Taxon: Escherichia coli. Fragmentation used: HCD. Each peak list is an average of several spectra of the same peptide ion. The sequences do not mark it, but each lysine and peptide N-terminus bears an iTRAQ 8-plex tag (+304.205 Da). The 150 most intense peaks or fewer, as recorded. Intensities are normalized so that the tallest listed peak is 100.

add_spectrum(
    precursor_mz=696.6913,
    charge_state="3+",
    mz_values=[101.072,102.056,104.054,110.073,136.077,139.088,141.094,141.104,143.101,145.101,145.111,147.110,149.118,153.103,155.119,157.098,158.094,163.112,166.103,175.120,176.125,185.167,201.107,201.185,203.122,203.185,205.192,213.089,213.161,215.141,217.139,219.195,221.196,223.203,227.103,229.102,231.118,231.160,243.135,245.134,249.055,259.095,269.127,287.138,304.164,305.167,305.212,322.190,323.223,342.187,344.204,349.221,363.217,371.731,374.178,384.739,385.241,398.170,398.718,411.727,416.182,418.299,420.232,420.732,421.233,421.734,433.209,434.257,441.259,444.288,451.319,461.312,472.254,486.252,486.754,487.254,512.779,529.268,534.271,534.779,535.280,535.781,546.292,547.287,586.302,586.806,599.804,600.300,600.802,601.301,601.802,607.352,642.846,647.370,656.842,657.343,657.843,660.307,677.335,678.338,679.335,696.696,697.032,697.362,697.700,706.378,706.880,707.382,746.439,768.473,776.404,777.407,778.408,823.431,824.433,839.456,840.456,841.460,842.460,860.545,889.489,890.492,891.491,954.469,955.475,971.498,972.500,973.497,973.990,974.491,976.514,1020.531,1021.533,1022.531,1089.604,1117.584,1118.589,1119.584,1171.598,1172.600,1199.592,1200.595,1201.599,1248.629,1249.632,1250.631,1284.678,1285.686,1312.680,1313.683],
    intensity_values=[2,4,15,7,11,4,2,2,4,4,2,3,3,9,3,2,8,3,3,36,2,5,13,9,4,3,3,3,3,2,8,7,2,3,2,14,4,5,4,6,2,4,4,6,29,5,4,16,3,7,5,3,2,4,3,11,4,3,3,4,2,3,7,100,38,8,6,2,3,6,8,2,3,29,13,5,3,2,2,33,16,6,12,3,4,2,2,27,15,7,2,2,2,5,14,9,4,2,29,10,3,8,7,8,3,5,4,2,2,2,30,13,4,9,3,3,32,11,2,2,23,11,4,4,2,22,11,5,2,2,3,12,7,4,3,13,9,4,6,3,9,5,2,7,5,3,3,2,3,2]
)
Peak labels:
175.120 → y1
304.164 → y2
433.209 → y3
546.292 → y4
677.335 → y5
776.404 → y6
889.489 → y7
1020.531 → y8
1117.584 → y9
1248.629 → y10
461.312 → b1
231.160 → b1++
363.217 → b3++
840.456 → b4
420.732 → b4++
971.498 → b5
486.252 → b5++
534.779 → b6++
1199.592 → b7
600.300 → b7++
1312.680 → b8
656.842 → b8++
706.378 → b9++
158.094 → y1-NH3
287.138 → y2-NH3
416.182 → y3-NH3
529.268 → y4-NH3
660.307 → y5-NH3
607.352 → b2-NH3
823.431 → b4-NH3
411.727 → b4-H2O++
954.469 → b5-NH3
1171.598 → a7
1284.678 → a8
696.696 → precursor+++
185.167 → LV-CO internal
201.107 → MP-CO internal
203.122 → VM-CO internal
213.161 → LV internal
215.141 → LE-CO internal
217.139 → ML-CO internal
229.102 → MP internal
231.118 → VM internal
243.135 → LE internal
245.134 → ML internal
259.095 → EE internal
342.187 → PML internal
344.204 → MLV internal
374.178 → MLE internal
441.259 → PMLV internal
102.056 → E immonium
104.054 → M immonium
136.077 → Y immonium
305.212 → tag ion
176.125 → y1 isotope
305.167 → y2 isotope
421.233 → b4++ isotope
421.734 → b4++ 2nd isotope
486.754 → b5++ isotope
487.254 → b5++ 2nd isotope
535.280 → b6++ isotope
535.781 → b6++ 2nd isotope
547.287 → y4 isotope
600.802 → b7++ isotope
601.301 → b7++ 2nd isotope
601.802 → b7++ 3rd isotope
657.343 → b8++ isotope
657.843 → b8++ 2nd isotope
678.338 → y5 isotope
679.335 → y5 2nd isotope
697.032 → precursor+++ isotope
697.362 → precursor+++ 2nd isotope
697.700 → precursor+++ 3rd isotope
706.880 → b9++ isotope
707.382 → b9++ 2nd isotope
777.407 → y6 isotope
778.408 → y6 2nd isotope
824.433 → b4-NH3 isotope
841.460 → b4 isotope
842.460 → b4 2nd isotope
890.492 → y7 isotope
891.491 → y7 2nd isotope
955.475 → b5-NH3 isotope
972.500 → b5 isotope
973.497 → b5 2nd isotope
974.491 → b5 3rd isotope
1021.533 → y8 isotope
1022.531 → y8 2nd isotope
1118.589 → y9 isotope
1119.584 → y9 2nd isotope
1172.600 → a7 isotope
1200.595 → b7 isotope
1201.599 → b7 2nd isotope
1249.632 → y10 isotope
1250.631 → y10 2nd isotope
1285.686 → a8 isotope
1313.683 → b8 isotope
Potential peptides:
* RYTDMPMLVMLEER (confidence 0.99)
PTMs: only the fixed ones | Elemental formula: C83[13C]7H150N23[15N]O26S3 | Intensity explained: 82% | Backbone bonds with an ion: 12 of 13 | From protein: Respiratory nitrate reductase 1 alpha chain (narG, P09152) | Taxon: Escherichia coli | Residues whose order the peaks leave open: Y2-T3